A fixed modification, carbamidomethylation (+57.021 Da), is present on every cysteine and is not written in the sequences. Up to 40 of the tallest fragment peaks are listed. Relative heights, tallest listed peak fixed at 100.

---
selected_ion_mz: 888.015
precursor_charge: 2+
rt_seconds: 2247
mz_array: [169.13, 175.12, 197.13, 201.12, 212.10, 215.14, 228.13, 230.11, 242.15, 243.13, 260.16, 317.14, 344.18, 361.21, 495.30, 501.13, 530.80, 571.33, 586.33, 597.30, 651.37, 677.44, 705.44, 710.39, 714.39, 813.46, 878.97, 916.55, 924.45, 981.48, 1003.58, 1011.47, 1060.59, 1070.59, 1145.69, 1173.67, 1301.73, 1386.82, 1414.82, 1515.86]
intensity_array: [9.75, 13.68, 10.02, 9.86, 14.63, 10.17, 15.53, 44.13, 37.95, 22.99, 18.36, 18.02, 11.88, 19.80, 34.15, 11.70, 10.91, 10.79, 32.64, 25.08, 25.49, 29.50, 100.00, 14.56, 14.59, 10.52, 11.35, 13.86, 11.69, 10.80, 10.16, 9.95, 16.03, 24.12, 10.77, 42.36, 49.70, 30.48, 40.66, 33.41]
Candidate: AGRPIPIPNSGLQITQL, 99%
Theoretical neutral mass: 1774.0101 Da; Share of listed intensity explained: 77%; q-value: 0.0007; Neutral mass: 1774.015 Da
Fragment assignments: 705.44 b7 | 1301.73 b13 | 230.11 int. TQ | 1173.67 b12 | 1414.82 b14 | 242.15 y2-H2O | 495.30 b5 | 1515.86 b15 | 1386.82 a14 | 677.44 a7 | 651.37 b13²⁺ | 597.30 int. PNSGLQ | 1070.59 y10 | 243.13 y2-NH3 | 361.21 y3 | 260.16 y2 | 1060.59 b11 | 212.10 int. PN | 916.55 b9 | 344.18 y3-NH3 | 530.80 b11²⁺ | 813.46 b16-H2O²⁺ | 215.14 int. IT | 1003.58 b10 | 197.13 int. IT-H2O

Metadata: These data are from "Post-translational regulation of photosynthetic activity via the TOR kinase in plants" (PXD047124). Sample source (organism): Nicotiana benthamiana. The sample: material: leaf; treatment: vehicle (DMSO). Protease for the digest: trypsin. Spectra from Q Exactive, fragmentation method HCD.